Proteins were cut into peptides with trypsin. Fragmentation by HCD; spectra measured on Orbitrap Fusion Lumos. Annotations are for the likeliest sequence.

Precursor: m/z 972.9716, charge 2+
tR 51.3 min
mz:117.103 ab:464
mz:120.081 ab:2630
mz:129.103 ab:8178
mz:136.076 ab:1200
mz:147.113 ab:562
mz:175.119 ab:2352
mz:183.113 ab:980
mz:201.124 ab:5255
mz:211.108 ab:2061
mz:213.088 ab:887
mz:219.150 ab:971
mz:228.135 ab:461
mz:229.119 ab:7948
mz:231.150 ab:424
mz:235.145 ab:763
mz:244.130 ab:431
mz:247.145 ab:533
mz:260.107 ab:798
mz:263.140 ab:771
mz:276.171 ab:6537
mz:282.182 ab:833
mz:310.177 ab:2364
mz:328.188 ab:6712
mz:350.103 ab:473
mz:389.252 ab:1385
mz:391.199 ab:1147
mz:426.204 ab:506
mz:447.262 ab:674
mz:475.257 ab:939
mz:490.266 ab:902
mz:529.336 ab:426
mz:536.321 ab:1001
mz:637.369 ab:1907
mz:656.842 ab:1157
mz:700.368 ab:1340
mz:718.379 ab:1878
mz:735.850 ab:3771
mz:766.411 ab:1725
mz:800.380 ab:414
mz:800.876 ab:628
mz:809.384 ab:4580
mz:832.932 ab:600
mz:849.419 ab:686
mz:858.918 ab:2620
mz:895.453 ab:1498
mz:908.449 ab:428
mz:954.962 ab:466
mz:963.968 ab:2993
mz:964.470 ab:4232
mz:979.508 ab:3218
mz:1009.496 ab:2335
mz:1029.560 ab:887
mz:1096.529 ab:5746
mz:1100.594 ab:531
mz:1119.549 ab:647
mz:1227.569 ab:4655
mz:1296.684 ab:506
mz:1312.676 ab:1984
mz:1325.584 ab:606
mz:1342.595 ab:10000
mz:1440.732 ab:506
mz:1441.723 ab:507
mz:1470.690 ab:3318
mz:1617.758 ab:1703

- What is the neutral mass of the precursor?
  (m/z − 1.00728) × 2 = 1943.929 Da.

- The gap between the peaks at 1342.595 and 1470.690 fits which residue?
  With a residue mass of 128.095, lysine (K) matches the gap of 128.095.

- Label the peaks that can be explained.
  120.081 [immonium F], 175.119 [y1], 201.124 [a2], 211.108 [b2-H2O], 219.150 [VF-CO internal], 229.119 [b2], 244.130 [KD internal], 247.145 [VF internal], 276.171 [y2], 310.177 [b3-H2O], 328.188 [b3], 389.252 [y3], 391.199 [FKD internal], 447.262 [a4], 475.257 [b4], 490.266 [VFKD internal], 536.321 [y4], 637.369 [y5], 700.368 [b6-H2O], 718.379 [b6], 735.850 [y12^2], 766.411 [y6], 800.380 [y13-H2O^2], 800.876 [y13-NH3^2], 809.384 [y13^2], 849.419 [b7], 858.918 [y14^2], 895.453 [y7], 908.449 [y15^2], 963.968 [prec-H2O^2], 964.470 [prec-NH3^2], 1009.496 [y8], 1096.529 [y9], 1227.569 [y10], 1342.595 [y11], 1470.690 [y12], 1617.758 [y13]

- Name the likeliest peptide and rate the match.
  EVVFKDMSNEETFITR, 0.99

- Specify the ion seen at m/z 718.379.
  m/z 718.379 is labelled b6, which refers to the first 6 residues (EVVFKD), charge 1+.